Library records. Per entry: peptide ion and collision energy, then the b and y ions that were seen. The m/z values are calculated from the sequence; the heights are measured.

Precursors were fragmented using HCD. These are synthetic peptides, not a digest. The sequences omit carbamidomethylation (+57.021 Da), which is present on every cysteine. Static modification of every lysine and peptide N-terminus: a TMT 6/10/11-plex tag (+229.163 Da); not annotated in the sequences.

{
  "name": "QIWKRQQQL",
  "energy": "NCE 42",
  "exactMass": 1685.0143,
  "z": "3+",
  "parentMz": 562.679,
  "mz": [358.229,507.829,471.313,657.392,585.879,608.362,664.904,649.909,672.379,132.102,1215.716,1328.800],
  "i": [100,79,73,29,26,25,25,22,21,16,7,7],
  "label": ["b1+","b4++","b2+","b3+","b5++","y7++","y8++","b6++","y5+","y1+","y7+","y8+"]
}

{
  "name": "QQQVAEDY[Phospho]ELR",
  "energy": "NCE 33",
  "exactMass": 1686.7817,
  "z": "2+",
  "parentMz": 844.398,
  "mz": [660.275,288.203,1028.521,175.119,358.229,713.414,614.346,975.382,784.451,1400.593,486.287,913.494,775.302,1074.450,1513.677,1271.551,417.246,904.345,1202.509],
  "i": [100,95,84,83,77,67,52,49,43,40,39,37,33,26,19,10,8,7,7],
  "label": ["y4+","y2+","b7+","y1+","b1+","b4+","b3+","y7+","b5+","b9+","b2+","b6+","y5+","y8+","b10+","b8+","y3+","y6+","y9+"]
}

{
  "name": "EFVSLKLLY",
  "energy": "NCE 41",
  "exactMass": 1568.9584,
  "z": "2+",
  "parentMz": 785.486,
  "mz": [581.865,506.281,359.213,692.382,605.350,805.466,638.407,765.507,965.623,1211.760,694.950,1064.692,878.591,182.081,295.165],
  "i": [100,95,91,91,76,47,39,27,27,11,10,10,9,2,2],
  "label": ["b6++","b2+","b1+","b4+","b3+","b5+","b7++","y4+","y6+","y8+","b8++","y7+","y5+","y1+","y2+"]
}

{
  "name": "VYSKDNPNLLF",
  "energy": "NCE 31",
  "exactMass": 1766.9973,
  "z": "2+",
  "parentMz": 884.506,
  "mz": [745.424,688.882,801.966,526.313,583.335,1165.662,1051.619,329.239,631.861,1439.773,1276.710,492.302,717.393,1376.757,579.334,603.350,1189.678,279.170],
  "i": [100,91,59,43,21,13,12,11,8,8,4,3,3,3,2,2,2,1],
  "label": ["b9++","b8++","b10++","b5++","b6++","b6+","b5+","b1+","b7++","y10+","y9+","b2+","y6+","b8+","b3+","y5+","y8+","y2+"]
}

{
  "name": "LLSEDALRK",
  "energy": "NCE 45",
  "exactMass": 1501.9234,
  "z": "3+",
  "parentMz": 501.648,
  "mz": [358.753,376.276,343.254,787.440,456.338,543.370,672.413,416.266,858.477,580.845,524.303,1047.600,323.234,716.498,266.692,971.561,564.335,1160.684,480.787,532.377],
  "i": [100,94,80,79,55,34,24,17,17,16,8,8,6,6,5,5,3,3,2,2],
  "label": ["y4++","y1+","b1+","b5+","b2+","b3+","b4+","y5++","b6+","y8++","y7++","y7+","y3++","y4+","y2++","b7+","b8++","y8+","y6++","y2+"]
}

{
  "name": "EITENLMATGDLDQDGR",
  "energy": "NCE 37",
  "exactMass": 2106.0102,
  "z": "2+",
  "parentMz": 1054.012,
  "mz": [232.140,359.213,475.226,703.337,816.430,472.297,929.514,702.387,573.345,1060.555,175.119,1047.470,1178.511,1131.592,976.433,1405.638,590.253,347.167],
  "i": [100,82,67,53,46,35,29,27,21,17,14,12,12,11,10,7,6,4],
  "label": ["y2+","b1+","y4+","y6+","b5+","b2+","b6+","b4+","b3+","b7+","y1+","y10+","y11+","b8+","y9+","y13+","y5+","y3+"]
}

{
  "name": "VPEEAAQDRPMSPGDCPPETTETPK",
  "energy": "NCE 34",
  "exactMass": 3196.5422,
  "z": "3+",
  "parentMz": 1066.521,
  "mz": [329.239,473.328,905.436,1435.163,574.376,614.835,1388.693,376.276,1065.014,1228.662,1034.557,1069.536,1131.609,613.322,804.466,985.451,555.334,684.377,703.419,770.885,755.414,829.401,1147.025,1197.549,1257.594,1363.118,826.451],
  "i": [100,67,58,42,18,16,16,13,12,12,11,10,8,7,7,6,5,5,5,5,4,4,3,3,3,3,2],
  "label": ["b1+","y2+","b15++","y24++","y3+","y9++","y10+","y1+","y17++","y9+","y7+","b8+","y8+","b9++","y5+","b16++","b3+","b4+","y4+","b12++","b5+","y13++","b19++","b20++","y21++","b23++","b6+"]
}

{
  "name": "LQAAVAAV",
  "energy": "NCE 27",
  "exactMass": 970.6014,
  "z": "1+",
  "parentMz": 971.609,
  "mz": [712.456,783.493,854.530,613.387,542.350,471.313,343.254,629.362],
  "i": [100,82,66,60,26,23,12,3],
  "label": ["b5+","b6+","b7+","b4+","b3+","b2+","b1+","y7+"]
}

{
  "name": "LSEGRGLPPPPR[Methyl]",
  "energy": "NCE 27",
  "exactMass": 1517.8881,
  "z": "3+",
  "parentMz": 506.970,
  "mz": [480.791,471.782,559.329,289.176,386.729,577.346,415.240,189.135,568.835,617.361,747.451,480.293,520.309,588.828,343.254,665.888,430.286,240.650,383.240,616.350,690.430],
  "i": [100,36,36,21,21,20,7,6,6,6,6,5,5,5,3,3,2,1,1,1,1],
  "label": ["y9++","b7++","b3+","y5++","b5++","y5+","b6++","y1+","b9++","b10++","y7+","y4+","b8++","y11++","b1+","b11++","b2+","y4++","y3+","b4+","y6+"]
}